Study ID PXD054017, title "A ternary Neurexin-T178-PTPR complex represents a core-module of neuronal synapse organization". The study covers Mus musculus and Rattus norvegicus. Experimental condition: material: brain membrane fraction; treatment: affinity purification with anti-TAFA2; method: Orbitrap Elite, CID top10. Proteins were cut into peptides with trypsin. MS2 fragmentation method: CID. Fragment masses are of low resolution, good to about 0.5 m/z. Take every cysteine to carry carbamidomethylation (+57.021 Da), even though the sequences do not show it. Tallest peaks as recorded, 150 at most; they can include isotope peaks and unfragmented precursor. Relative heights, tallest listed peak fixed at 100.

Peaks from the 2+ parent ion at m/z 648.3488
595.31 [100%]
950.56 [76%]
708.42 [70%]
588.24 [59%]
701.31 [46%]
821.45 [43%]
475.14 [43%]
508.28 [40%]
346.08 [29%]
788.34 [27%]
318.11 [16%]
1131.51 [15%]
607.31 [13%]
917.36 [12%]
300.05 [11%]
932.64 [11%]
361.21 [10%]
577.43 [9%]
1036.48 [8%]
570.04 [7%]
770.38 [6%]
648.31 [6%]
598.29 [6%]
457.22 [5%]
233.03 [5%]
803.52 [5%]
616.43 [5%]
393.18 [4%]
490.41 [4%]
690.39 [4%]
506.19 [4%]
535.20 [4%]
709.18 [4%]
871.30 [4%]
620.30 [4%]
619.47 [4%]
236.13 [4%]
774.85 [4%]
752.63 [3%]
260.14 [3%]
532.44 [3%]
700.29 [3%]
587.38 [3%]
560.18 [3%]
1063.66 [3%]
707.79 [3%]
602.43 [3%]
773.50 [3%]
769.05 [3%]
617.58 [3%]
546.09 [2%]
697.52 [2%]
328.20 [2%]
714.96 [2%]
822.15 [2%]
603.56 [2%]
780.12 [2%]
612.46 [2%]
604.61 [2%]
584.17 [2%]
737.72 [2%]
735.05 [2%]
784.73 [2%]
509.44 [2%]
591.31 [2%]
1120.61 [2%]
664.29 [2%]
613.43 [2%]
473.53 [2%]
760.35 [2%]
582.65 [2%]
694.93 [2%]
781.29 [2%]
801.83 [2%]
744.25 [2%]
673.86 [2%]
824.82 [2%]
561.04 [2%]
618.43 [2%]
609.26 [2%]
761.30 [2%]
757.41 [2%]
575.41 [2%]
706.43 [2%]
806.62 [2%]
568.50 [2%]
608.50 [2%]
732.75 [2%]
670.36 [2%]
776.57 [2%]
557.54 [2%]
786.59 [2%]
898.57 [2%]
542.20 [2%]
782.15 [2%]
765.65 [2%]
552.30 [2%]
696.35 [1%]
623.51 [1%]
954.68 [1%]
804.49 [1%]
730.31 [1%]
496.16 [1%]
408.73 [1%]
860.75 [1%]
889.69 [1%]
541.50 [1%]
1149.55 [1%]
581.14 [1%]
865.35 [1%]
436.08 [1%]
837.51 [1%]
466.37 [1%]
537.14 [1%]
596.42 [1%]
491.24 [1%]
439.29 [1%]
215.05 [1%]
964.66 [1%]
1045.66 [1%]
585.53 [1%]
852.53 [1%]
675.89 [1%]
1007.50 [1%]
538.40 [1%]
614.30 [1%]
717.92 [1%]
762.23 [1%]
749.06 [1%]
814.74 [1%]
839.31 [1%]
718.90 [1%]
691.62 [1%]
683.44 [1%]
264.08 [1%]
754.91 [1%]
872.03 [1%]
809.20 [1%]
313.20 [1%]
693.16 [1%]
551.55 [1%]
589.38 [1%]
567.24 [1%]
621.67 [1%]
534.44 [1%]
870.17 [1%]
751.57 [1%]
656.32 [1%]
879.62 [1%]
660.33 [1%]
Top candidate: (+27.99)-M(+15.99)GIEILSFTIK
How sure: 90%
Modifications: formylation on the N-terminus and oxidation on M1 | Molecular formula: C59H98N12O18S | Precursor error: -0.9 ppm | Intensity explained: 70% | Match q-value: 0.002 | Precursor neutral mass: 1294.683 Da
Peak labels:
mz,ion
233.03,b2
260.14,y2
318.11,a3
328.20,b3-H2O
346.08,b3
361.21,y3
457.22,b4-H2O
475.14,b4
508.28,y4
509.44,y4 isotope
588.24,b5
589.38,b5 isotope
595.31,y5
596.42,y5 isotope
690.39,y6-H2O
701.31,b6
708.42,y6
770.38,b7-H2O
788.34,b7
803.52,y7-H2O
821.45,y7
917.36,b8-H2O
950.56,y8
1036.48,b9
1063.66,y9
1120.61,y10
1131.51,b10-H2O